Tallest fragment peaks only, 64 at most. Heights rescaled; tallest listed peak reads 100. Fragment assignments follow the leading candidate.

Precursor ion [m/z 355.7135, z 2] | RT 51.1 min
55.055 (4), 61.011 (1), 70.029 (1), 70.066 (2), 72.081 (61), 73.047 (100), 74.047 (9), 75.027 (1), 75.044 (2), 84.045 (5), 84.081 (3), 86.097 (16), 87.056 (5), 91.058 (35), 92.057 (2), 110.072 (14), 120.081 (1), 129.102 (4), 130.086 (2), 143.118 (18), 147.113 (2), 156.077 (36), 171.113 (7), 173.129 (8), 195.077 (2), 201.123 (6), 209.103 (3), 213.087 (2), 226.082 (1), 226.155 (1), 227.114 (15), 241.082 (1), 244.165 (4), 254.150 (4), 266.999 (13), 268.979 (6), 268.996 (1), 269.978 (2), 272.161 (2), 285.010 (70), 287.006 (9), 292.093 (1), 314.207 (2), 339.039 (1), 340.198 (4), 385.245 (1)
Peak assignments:
mz,ion
156.08,y1
227.11,y2
340.20,y3
171.11,b2
209.10,y2-H2O
143.12,a2
254.15,int ASI-H2O
272.16,int ASI
314.21,int SIL
385.25,int ASIL
72.08,Imm-V
86.10,Imm-L/I
110.07,Imm-H
Rank 1: VASILAH
ID confidence: 0.85
Close rivals: nothing close
Molecular formula: C32H55N9O9
Calculated mass: 709.4123 Da
Explained intensity: 37%
Cleavages seen: 4 of 6
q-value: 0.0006
Organism: Staphylococcus aureus

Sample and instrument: Sample species: Staphylococcus aureus. Experimental condition: strain: SA191REV (sequence type 239); material: cells; medium: LB. Enzymatic digestion was performed using trypsin. The measurements were made on Q Exactive HF.